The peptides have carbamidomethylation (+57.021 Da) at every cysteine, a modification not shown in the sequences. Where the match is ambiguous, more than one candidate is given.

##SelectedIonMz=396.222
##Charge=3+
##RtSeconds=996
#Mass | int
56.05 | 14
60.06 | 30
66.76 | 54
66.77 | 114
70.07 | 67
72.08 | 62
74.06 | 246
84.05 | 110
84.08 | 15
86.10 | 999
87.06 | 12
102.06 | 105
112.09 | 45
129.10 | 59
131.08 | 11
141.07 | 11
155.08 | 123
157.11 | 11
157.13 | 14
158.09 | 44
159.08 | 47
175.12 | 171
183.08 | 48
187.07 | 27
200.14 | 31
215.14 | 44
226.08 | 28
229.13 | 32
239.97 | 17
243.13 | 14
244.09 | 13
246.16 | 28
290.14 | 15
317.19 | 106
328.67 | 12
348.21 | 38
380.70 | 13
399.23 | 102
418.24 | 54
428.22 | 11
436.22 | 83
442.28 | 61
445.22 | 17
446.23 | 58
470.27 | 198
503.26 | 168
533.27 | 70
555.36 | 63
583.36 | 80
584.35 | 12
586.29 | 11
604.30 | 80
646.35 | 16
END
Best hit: RIEALTGEAAR (secure, 99%)
Share of listed intensity explained: 73%
Protein match: Alanine--tRNA ligase (alaS, Q9A5C1)
Organism: Caulobacter vibrioides
Observed mass: 1185.644 Da
Fragment ions: 74.06 (imm(T)), 84.05 (imm(E-18)), 86.10 (imm(L/I)), 102.06 (imm(E)), 112.09 (imm(R-17)), 131.08 (int. TG-28), 141.07 (int. TG-18), 157.11 (y_1-18), 158.09 (y_1-17), 159.08 (int. TG), 175.12 (y_1), 187.07 (int. GE), 215.14 (int. LT), 229.13 (y_2-17), 243.13 (int. IE), 246.16 (y_2), 317.19 (y_3), 399.23 (b_3), 442.28 (a_4), 446.23 (y_4), 470.27 (b_4), 503.26 (y_5), 555.36 (a_5), 583.36 (b_5), 586.29 (y_6-18), 604.30 (y_6)

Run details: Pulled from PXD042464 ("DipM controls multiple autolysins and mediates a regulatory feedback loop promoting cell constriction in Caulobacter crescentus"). The origin of the sample is Caulobacter vibrioides. Sample conditions: strain: NA1000 derivative; material: cells; extract: anti-FLAG co-immunoprecipitation after formaldehyde crosslinking. The proteins were cleaved with trypsin. For these measurements the instrument was Q Exactive Plus and fragmentation was done by HCD.